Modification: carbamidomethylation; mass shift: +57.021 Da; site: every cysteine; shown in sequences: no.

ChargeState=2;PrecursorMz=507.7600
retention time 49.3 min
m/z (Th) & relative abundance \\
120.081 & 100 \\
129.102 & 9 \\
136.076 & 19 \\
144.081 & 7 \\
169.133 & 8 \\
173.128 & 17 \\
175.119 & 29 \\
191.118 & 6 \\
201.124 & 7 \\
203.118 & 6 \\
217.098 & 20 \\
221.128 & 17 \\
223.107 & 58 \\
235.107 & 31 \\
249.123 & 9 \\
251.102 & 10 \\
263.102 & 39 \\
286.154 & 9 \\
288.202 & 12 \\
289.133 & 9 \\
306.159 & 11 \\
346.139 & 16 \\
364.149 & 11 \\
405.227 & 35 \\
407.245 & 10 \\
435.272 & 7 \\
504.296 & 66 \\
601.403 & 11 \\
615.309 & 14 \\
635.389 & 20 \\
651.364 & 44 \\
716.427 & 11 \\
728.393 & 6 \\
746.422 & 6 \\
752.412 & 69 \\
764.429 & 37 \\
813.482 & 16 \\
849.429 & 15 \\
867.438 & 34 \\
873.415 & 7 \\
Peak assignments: 175.119 (y1), 306.159 (y2), 405.227 (y3), 504.296 (y4), 651.364 (y5), 752.412 (y6), 867.438 (y7), 263.102 (b2), 364.149 (b3), 289.133 (y2-NH3), 849.429 (y7-H2O), 346.139 (b3-H2O), 235.107 (a2), 221.128 (internal-TF-CO), 249.123 (internal-TF), 120.081 (Imm-F)
ID: FDTFVVMR
Certainty: probable
PTMs: none
Chemical formula: C47H71N11O12S
Theoretical neutral mass: 1013.5004 Da
Bond coverage: 7 of 7
Organism: Homo sapiens
Precursor neutral mass: 1013.505 Da

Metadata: Taxon: Homo sapiens. Fragmentation used: HCD.